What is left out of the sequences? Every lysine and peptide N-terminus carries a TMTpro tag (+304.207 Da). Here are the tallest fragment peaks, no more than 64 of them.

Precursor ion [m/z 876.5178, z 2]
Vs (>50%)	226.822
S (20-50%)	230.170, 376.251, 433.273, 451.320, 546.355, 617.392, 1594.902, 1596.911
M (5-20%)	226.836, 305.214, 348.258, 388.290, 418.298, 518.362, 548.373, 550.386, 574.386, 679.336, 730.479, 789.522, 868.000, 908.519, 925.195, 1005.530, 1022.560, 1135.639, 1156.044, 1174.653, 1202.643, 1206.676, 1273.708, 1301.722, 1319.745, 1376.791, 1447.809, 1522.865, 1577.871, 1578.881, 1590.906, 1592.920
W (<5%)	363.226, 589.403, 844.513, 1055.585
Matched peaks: 451.320 is y1, 550.386 is y2, 908.519 is y5, 1022.560 is y6, 1135.639 is y7, 1206.676 is y8, 1319.745 is y9, 1376.791 is y10, 376.251 is b1, 433.273 is b2, 546.355 is b3, 617.392 is b4, 730.479 is b5, 844.513 is b6, 1055.585 is b8, 1202.643 is b9, 1301.722 is b10, 1005.530 is y6-NH3, 348.258 is a1, 518.362 is a3, 589.403 is a4, 1174.653 is a9, 868.000 is prec-NH3 2+, 305.214 is intact tag
First choice: AGIALND[Dehydrated]NFVK - 0.85 / something unlisted - 0.15
Modifications: dehydration on D7
Molecular formula: C68[13C]14H132N16[15N]4O21
Calculated mass: 1751.0227 Da
Precursor error: -0.9 ppm
Intensity explained: 53%
Precursor neutral mass: 1751.021 Da

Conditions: The sample was digested using trypsin. Note that the instrument was Orbitrap Fusion Lumos.